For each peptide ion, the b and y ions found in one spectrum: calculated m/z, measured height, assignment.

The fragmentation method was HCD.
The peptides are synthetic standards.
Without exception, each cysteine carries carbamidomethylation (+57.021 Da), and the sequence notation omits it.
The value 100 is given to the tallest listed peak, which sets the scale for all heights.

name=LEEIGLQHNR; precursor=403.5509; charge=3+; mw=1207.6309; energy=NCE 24
• 175.119 (15) = y1
• 213.614 (4) = y3 2+
• 243.134 (61) = b2
• 289.162 (17) = y2
• 334.185 (6) = y5 2+
• 362.696 (67) = y6 2+
• 372.177 (11) = b3
• 419.238 (54) = y7 2+
• 426.221 (36) = y3
• 483.759 (75) = y8 2+
• 542.282 (4) = b5
• 548.281 (100) = y9 2+
• 554.279 (44) = y4
• 667.363 (7) = y5
• 724.385 (67) = y6
• 837.469 (10) = y7
$$$$

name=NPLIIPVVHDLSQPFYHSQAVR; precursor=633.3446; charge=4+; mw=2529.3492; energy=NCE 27
• 175.119 (3) = y1
• 212.103 (10) = b2
• 325.187 (21) = b3
• 349.191 (4) = y6 2+
• 438.271 (5) = b4
• 552.783 (8) = y9 2+
• 560.315 (7) = y5
• 562.278 (8) = y14 3+
• 595.301 (3) = y15 3+
• 660.674 (100) = y17 3+
• 697.374 (7) = y6
• 698.369 (37) = y18 3+
• 736.064 (21) = y19 3+
• 773.758 (10) = y20 3+
• 835.967 (8) = b15 2+
• 842.913 (12) = y14 2+
• 892.447 (6) = y15 2+
• 990.508 (18) = y17 2+
$$$$

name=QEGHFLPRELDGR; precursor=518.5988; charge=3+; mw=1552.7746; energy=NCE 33
• 175.119 (19) = y1
• 232.140 (100) = y2
• 347.167 (3) = y3
• 421.728 (34) = y7 2+
• 460.251 (2) = y4
• 478.270 (32) = y8 2+
• 551.804 (75) = y9 2+
• 589.294 (8) = y5
• 620.333 (16) = y10 2+
• 648.844 (67) = y11 2+
• 690.339 (6) = b12 2+
• 713.365 (17) = y12 2+
$$$$